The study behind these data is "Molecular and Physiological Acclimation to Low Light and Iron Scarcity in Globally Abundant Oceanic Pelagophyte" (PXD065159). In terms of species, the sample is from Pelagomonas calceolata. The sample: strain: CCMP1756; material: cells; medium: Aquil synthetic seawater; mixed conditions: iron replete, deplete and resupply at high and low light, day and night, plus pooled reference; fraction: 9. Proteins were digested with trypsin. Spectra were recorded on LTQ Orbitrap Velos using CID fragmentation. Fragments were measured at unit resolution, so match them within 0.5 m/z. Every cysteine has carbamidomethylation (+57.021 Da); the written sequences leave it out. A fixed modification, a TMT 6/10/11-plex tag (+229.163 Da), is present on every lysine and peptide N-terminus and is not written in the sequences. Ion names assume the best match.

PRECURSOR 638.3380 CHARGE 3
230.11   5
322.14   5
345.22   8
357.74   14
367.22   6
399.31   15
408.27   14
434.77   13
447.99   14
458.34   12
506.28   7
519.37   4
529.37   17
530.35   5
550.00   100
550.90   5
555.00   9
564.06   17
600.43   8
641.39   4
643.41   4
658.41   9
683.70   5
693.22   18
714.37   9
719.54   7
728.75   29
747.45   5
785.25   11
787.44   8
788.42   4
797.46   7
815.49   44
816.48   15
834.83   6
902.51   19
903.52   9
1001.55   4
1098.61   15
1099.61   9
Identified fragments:
- 345.22: y3 +VAR
- 458.34: y4 +I
- 529.37: y5 +A
- 658.41: y6 +E
- 787.44: y7 +E
- 902.51: y8 +D
- 1001.55: y9 +V
- 1098.61: y10 +P
- 550.00: y10 2+
- 600.43: y11 2+ +T
- 367.22: b1 +H
- 643.41: b3 +FE
- 322.14: b3 2+
- 714.37: b4 +A
- 357.74: b4 2+
- 815.49: b5 +T
- 408.27: b5 2+
- 506.28: b7 2+ +PV
- 564.06: b8 2+ +D
- 693.22: b10 2+ +EE
- 728.75: b11 2+ +A
- 785.25: b12 2+ +I
- 641.39: y6-NH3
- 797.46: b5-H2O
- 555.00: b8-H2O 2+
- 719.54: b11-H2O 2+
- 530.35: y5 M+1
- 788.42: y7 M+1
- 816.48: b5 M+1
- 903.52: y8 M+1
- 1099.61: y10 M+1
Peptide: HFEATPVDEEAIVAR - 0.99
Modified residues: only the fixed ones; Elemental formula: C82[13C]4H134N21[15N]O27; Matched intensity: 86%; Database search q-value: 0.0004; Observed mass: 1911.992 Da; Order not fixed by the main ion series: F2-E3, V13-R15